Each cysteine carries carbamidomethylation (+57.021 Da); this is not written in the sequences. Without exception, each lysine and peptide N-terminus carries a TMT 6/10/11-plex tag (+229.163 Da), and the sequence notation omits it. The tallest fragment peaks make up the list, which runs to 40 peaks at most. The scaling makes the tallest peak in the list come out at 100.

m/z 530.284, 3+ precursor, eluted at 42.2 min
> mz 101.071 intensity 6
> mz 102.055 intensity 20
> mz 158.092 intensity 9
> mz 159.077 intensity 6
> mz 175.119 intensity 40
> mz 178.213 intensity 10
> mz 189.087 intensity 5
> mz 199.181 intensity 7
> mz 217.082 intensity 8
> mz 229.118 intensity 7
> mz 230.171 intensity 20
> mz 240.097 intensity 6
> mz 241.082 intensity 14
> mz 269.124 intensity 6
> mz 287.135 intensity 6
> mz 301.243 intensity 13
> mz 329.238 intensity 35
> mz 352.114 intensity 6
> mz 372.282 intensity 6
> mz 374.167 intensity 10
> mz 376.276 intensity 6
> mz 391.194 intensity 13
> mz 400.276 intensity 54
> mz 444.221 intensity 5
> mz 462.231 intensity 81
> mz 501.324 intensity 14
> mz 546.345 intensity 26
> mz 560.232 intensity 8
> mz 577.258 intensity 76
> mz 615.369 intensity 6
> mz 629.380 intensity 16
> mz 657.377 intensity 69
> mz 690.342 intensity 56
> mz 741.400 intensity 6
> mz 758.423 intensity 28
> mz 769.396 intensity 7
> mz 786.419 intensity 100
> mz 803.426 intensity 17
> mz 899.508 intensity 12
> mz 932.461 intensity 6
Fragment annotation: 175.119 [y1 +R], 391.194 [y3 +SE], 462.231 [y4 +A], 577.258 [y5 +D], 690.342 [y6 +L], 803.426 [y7 +L], 932.461 [y8 +E], 329.238 [b1 +V], 400.276 [b2 +A], 657.377 [b4 +EQ], 786.419 [b5 +E], 899.508 [b6 +L], 158.092 [y1-NH3], 287.135 [y2-NH3], 374.167 [y3-NH3], 444.221 [y4-H2O], 560.232 [y5-NH3], 769.396 [b5-NH3], 301.243 [a1], 372.282 [a2], 501.324 [a3], 629.380 [a4], 758.423 [a5], 159.077 [internal AS], 189.087 [internal SE-CO], 217.082 [internal SE], 229.118 [internal LD], 101.071 [imm. Q], 102.055 [imm. E], 230.171 [whole tag]
Possible identities:
- VAEQELLDASER: confident
Formula: C64[13C]4H114N17[15N]O25
Theoretical neutral mass: 1587.8307 Da
Backbone bonds with an ion: 9 of 11
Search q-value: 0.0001
Precursor neutral mass: 1587.830 Da
Order taken from the database: E3-Q4, S10-E11

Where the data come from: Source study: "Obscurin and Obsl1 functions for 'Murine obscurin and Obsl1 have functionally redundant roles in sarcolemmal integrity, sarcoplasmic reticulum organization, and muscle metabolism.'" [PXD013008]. Sample: Mus musculus. The sample: run type: fraction series; material: tibialis anterior muscle. Cleavage enzyme: trypsin. Fragmentation: HCD; instrument: LTQ Orbitrap Elite.